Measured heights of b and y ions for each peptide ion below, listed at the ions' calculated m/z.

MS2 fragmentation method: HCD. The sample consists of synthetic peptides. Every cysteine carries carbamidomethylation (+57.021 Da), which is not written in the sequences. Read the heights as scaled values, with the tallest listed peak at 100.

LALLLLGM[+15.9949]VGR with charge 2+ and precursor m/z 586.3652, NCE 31
535.266 (int. 100) [y5] / 648.350 (int. 99) [y6] /
761.434 (int. 97) [y7] / 298.213 (int. 90) [b3] /
411.297 (int. 58) [b4] / 185.128 (int. 53) [b2] /
874.518 (int. 45) [y8] / 524.381 (int. 27) [b5] /
987.602 (int. 18) [y9] / 478.244 (int. 8) [y4] /
381.221 (int. 7) [y7²⁺] / 232.140 (int. 6) [y2] /
1058.639 (int. 6) [y10] / 175.119 (int. 4) [y1] /
331.209 (int. 4) [y3] / 637.465 (int. 4) [b6] /
437.763 (int. 2) [y8²⁺] / 494.305 (int. 1) [y9²⁺] /
324.679 (int. 1) [y6²⁺]

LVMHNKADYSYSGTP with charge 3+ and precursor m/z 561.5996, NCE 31
116.071 (int. 100) [y1] / 213.160 (int. 13) [b2] /
661.814 (int. 6) [b11²⁺] / 733.840 (int. 5) [b13²⁺] /
595.302 (int. 4) [b5] / 481.259 (int. 4) [b4] /
536.766 (int. 4) [b9²⁺] / 455.234 (int. 4) [b8²⁺] /
909.461 (int. 3) [b8] / 580.282 (int. 3) [b10²⁺] /
217.118 (int. 3) [y2] / 784.364 (int. 3) [b14²⁺] /
794.434 (int. 3) [b7] / 1072.524 (int. 2) [b9]

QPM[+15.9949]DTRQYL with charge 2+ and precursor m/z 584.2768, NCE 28
680.373 (int. 100) [y5] / 795.400 (int. 89) [y6] /
579.325 (int. 69) [y4] / 942.435 (int. 61) [y7] /
520.247 (int. 58) [y8²⁺] / 295.165 (int. 54) [y2] /
132.102 (int. 53) [y1] / 373.169 (int. 32) [b6²⁺] /
518.729 (int. 29) [b8²⁺] / 471.721 (int. 14) [y7²⁺]

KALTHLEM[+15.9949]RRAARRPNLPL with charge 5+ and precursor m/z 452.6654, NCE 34
229.155 (int. 100) [y2] / 649.699 (int. 68) [y16³⁺] /
570.330 (int. 45) [y14³⁺] / 616.016 (int. 30) [y15³⁺] /
132.102 (int. 23) [y1] / 489.621 (int. 22) [y12³⁺] /
504.309 (int. 21) [y9²⁺] / 532.635 (int. 19) [y13³⁺] /
602.013 (int. 17) [b15³⁺] / 397.232 (int. 10) [b7²⁺] /
687.393 (int. 9) [y17³⁺] / 276.169 (int. 6) [b5²⁺] /
200.139 (int. 6) [b2] / 440.609 (int. 5) [y11³⁺] /
388.576 (int. 5) [y10³⁺] / 342.239 (int. 4) [y3] /
313.223 (int. 2) [b3]

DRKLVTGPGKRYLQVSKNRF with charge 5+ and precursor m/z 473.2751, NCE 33
584.329 (int. 100) [y15³⁺] / 550.646 (int. 67) [y14³⁺] /
531.639 (int. 54) [y13³⁺] / 651.357 (int. 41) [y5] /
400.230 (int. 38) [b3] / 436.230 (int. 31) [y3] /
513.314 (int. 28) [b4] / 564.325 (int. 26) [y4] /
257.161 (int. 22) [b4²⁺] / 306.695 (int. 19) [b5²⁺] /
750.426 (int. 13) [y6] / 166.086 (int. 13) [y1] /
538.314 (int. 12) [b14³⁺] / 326.182 (int. 11) [y5²⁺] /
617.351 (int. 11) [y16³⁺] / 748.428 (int. 11) [y12²⁺] /
796.955 (int. 10) [y13²⁺] / 825.465 (int. 10) [y14²⁺] /
495.628 (int. 9) [b13³⁺] / 496.288 (int. 9) [y8²⁺] /
272.135 (int. 8) [b2] / 385.730 (int. 8) [b7²⁺] /
499.288 (int. 7) [y12³⁺] / 612.383 (int. 7) [b5] /
375.716 (int. 6) [y6²⁺] / 322.187 (int. 5) [y2] /
875.989 (int. 4) [y15²⁺] / 480.281 (int. 4) [y11³⁺] /
282.666 (int. 3) [y4²⁺] / 806.968 (int. 3) [b14²⁺] /
357.219 (int. 3) [b6²⁺] / 719.917 (int. 3) [y11²⁺] /
770.452 (int. 2) [b7] / 878.484 (int. 2) [y7] /
655.870 (int. 2) [y10²⁺] / 200.619 (int. 2) [b3²⁺] /
577.819 (int. 2) [y9²⁺] / 462.767 (int. 2) [b9²⁺] /
439.746 (int. 1) [y7²⁺] / 713.430 (int. 1) [b6] /
600.348 (int. 1) [b16³⁺] / 403.579 (int. 1) [b11³⁺]

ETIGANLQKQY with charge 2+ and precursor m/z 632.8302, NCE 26
921.479 (int. 100) [y8] / 438.235 (int. 69) [y3] /
793.420 (int. 52) [y6] / 182.081 (int. 47) [y1] /
231.098 (int. 36) [b2] / 517.785 (int. 35) [y9²⁺] /
566.293 (int. 32) [y4] / 1034.563 (int. 31) [y9] /
310.140 (int. 31) [y2] / 864.457 (int. 22) [y7] /
679.377 (int. 21) [y5] / 827.426 (int. 19) [b8] /
542.293 (int. 17) [b10²⁺] / 699.367 (int. 15) [b7] /
955.521 (int. 15) [b9] / 401.203 (int. 9) [b4] /
472.240 (int. 8) [b5] / 344.182 (int. 8) [b3] /
461.243 (int. 6) [y8²⁺]